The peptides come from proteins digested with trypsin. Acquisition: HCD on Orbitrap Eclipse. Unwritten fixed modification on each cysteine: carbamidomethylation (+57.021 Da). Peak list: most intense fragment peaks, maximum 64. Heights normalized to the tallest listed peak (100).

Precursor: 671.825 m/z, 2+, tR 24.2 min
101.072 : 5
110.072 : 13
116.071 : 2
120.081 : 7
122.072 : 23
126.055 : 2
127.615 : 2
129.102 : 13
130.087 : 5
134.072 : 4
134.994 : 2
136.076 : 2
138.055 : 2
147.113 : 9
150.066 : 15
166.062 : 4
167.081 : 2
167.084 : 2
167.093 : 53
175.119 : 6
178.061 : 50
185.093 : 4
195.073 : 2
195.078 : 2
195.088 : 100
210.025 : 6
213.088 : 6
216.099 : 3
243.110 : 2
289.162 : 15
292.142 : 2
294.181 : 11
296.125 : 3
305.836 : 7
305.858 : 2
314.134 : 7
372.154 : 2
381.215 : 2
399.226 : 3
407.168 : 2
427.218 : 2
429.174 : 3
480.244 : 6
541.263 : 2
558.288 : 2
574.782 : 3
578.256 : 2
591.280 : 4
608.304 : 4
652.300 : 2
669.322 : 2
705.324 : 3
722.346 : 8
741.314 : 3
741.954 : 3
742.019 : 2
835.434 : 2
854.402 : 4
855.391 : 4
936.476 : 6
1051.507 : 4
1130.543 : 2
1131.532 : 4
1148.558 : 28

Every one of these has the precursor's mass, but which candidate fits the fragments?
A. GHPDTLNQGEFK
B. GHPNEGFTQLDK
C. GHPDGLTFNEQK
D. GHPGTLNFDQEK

The answer is A.

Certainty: confident, 99%
Marked peaks: 101.072 = imm Q, 110.072 = imm H, 120.081 = imm F, 129.102 = y1-H2O, 130.087 = y1-NH3, 147.113 = y1, 167.093 = a2, 185.093 = internal PD-CO, 195.088 = b2, 213.088 = internal PD, 243.110 = internal NQ, 292.142 = b3, 294.181 = y2, 296.125 = internal PDT-H2O, 314.134 = internal PDT, 407.168 = b4, 427.218 = internal PDTL, 429.174 = internal NQGE, 480.244 = y4, 541.263 = internal PDTLN, 574.782 = y10++, 591.280 = y5-NH3, 608.304 = y5, 669.322 = internal PDTLNQ, 705.324 = y6-NH3, 722.346 = y6, 835.434 = y7, 936.476 = y8, 1051.507 = y9, 1130.543 = y10-H2O, 1131.532 = y10-NH3, 1148.558 = y10